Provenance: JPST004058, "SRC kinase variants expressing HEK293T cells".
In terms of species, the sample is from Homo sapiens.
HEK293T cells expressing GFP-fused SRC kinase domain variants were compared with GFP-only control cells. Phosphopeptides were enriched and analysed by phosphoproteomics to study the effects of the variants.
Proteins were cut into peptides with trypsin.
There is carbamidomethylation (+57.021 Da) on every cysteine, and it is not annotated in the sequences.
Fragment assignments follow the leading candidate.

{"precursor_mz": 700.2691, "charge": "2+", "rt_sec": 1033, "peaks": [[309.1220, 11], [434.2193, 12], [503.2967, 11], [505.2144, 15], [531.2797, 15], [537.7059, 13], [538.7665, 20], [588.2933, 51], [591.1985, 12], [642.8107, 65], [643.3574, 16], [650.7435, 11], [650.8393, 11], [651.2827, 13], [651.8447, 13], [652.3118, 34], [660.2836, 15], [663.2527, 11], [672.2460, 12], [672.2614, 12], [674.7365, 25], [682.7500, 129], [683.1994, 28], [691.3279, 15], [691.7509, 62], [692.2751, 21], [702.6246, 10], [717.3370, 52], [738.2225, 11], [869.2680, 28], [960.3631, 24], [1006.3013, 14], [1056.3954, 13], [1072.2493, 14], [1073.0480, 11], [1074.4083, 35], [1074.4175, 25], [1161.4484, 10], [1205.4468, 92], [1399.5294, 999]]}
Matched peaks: 434.2193 = y4+, 531.2797 = y5+, 588.2933 = y6+, 717.3370 = y7+, 960.3631 = y8+, 1074.4083 = y9+, 537.7059 = y9++, 1205.4468 = y10+, 683.1994 = b5+, 869.2680 = b7+, 1056.3954 = y9-H2O+, 663.2527 = y11-NH3++, 1006.3013 = b9-NH3+, 651.2827 = precursor-H3PO4++, 691.7509 = precursor-NH3++, 1399.5294 = precursor+
Sequence: GHMNY[Phospho]EGPGMAR
Estimated confidence: confident, 99%
Calculated mass: 1398.5210 Da
Precursor mass error: +1.9 ppm
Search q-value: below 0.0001
Source protein: Serine/threonine-protein kinase WNK1 (WNK1, Q9H4A3)
Position in protein: 2272-2283
Organism: Homo sapiens
Neutral mass: 1398.524 Da